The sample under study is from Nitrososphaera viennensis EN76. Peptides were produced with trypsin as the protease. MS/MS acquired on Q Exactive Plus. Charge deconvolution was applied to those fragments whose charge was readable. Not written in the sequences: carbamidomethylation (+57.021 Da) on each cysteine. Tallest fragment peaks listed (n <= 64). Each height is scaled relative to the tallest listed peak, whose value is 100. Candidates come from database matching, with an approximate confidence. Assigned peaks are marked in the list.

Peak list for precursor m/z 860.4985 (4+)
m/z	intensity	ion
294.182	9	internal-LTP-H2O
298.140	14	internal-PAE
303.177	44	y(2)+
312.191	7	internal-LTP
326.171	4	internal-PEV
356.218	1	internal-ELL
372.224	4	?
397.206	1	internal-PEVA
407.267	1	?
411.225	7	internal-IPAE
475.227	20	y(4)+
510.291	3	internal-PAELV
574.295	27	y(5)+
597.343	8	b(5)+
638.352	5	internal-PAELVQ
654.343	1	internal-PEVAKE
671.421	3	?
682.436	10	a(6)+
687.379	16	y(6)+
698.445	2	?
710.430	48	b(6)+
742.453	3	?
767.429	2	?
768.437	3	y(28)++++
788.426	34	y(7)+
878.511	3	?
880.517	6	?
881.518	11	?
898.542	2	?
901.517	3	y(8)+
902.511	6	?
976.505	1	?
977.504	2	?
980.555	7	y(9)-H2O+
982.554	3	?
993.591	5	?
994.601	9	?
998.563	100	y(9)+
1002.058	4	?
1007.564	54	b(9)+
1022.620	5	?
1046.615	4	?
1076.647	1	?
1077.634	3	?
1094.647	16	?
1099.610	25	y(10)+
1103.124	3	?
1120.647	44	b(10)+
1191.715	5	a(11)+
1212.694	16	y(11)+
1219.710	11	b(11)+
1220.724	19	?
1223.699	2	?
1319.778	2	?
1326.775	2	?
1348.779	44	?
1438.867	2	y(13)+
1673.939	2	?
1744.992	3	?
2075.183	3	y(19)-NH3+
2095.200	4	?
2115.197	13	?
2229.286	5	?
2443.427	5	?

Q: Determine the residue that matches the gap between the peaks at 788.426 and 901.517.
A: Here the gap is 113.091, a match for leucine or isoleucine (L/I) with its residue mass of 113.084.

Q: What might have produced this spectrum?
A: VRINNIPAELVQPEVAKELLLTPLTLVGDQR (prob. 99%)